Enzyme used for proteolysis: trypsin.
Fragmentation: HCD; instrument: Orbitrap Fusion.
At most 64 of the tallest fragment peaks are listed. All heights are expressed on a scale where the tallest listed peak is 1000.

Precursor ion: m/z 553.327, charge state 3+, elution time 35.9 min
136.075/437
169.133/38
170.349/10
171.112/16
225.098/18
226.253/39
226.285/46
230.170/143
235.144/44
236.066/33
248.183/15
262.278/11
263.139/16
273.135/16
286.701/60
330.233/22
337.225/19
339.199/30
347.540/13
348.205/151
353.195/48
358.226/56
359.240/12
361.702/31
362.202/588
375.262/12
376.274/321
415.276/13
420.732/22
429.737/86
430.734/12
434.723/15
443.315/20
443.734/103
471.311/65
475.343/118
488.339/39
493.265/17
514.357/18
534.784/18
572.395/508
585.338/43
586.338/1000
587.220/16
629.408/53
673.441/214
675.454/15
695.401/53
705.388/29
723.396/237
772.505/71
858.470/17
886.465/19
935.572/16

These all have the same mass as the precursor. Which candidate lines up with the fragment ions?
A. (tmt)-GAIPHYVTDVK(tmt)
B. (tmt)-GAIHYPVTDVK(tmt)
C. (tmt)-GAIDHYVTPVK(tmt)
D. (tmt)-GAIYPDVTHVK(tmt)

Answer: C

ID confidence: confident
Labelled peaks: 376.274 (y1); 475.343 (y2); 572.395 (y3); 286.701 (y3(2+)); 673.441 (y4); 337.225 (y4(2+)); 772.505 (y5); 935.572 (y6); 358.226 (b2); 471.311 (b3); 586.338 (b4); 723.396 (b5); 362.202 (b5(2+)); 886.465 (b6); 443.734 (b6(2+)); 493.265 (b7(2+)); 705.388 (b5-H2O); 353.195 (b5-H2O(2+)); 534.784 (b8-H2O(2+)); 330.233 (a2); 443.315 (a3); 695.401 (a5); 858.470 (a6); 235.144 (int(YV-CO)); 263.139 (int(YV)); 136.075 (imm Y); 230.170 (cleaved tag)